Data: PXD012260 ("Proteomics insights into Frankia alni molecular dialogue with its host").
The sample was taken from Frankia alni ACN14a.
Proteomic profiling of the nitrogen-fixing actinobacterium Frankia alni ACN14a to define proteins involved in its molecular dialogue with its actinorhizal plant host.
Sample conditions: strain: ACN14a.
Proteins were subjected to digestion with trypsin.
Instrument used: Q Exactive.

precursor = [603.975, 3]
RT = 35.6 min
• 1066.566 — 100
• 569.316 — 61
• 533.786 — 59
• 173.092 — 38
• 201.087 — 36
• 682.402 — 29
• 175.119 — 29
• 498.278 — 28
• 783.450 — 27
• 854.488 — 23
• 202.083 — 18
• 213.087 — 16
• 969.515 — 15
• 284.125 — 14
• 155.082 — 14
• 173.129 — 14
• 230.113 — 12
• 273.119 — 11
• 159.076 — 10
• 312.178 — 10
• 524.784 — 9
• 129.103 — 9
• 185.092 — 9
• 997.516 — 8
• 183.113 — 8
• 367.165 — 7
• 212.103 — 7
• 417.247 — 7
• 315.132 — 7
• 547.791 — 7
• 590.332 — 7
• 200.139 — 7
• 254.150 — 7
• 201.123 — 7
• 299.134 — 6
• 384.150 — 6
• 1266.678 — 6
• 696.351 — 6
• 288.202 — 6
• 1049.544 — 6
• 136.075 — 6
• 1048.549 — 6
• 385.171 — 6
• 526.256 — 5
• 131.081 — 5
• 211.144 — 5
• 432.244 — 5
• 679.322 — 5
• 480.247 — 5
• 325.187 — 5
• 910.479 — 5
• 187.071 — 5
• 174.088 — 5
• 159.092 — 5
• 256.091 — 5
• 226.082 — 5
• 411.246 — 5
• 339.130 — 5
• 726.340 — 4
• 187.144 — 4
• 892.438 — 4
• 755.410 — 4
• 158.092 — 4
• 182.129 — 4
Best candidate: AENSAASLPDATIASVHR
Conf.: very high, 99%
Modified residues: none; Chemical formula: C75H124N24O28; Monoisotopic mass: 1808.9017 Da; Explained intensity: 81%; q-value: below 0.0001; From protein: Phosphate-binding protein (pstS, Q0RBM6); Precursor neutral mass: 1808.903 Da; Order not shown by the fragments: A1-E2, S4-A6
Peaks accounted for: y10+ at 1066.566 | y5+ at 569.316 | y10++ at 533.786 | a2+ at 173.092 | b2+ at 201.087 | y6+ at 682.402 | y1+ at 175.119 | y4+ at 498.278 | y7+ at 783.450 | y8+ at 854.488 | int(NS) at 202.083 | int(PD) at 213.087 | y9+ at 969.515 | int(PDA) at 284.125 | int(SL-CO) at 173.129 | int(SAA) at 230.113 | int(NSA) at 273.119 | int(SA) at 159.076 | y2+ at 312.178 | y10-H2O++ at 524.784 | int(PD-CO) at 185.092 | int(SL-H2O) at 183.113 | int(SAA-H2O) at 212.103 | b3+ at 315.132 | y11++ at 590.332 | int(SL) at 201.123 | b4-H2O+ at 384.150 | y12+ at 1266.678 | y10-NH3+ at 1049.544 | y10-H2O+ at 1048.549 | int(PDAT) at 385.171 | int(SA-CO) at 131.081 | int(LP) at 211.144 | int(DA) at 187.071 | int(NS-CO) at 174.088 | y3+ at 411.246 | b8-H2O+ at 726.340 | y1-NH3+ at 158.092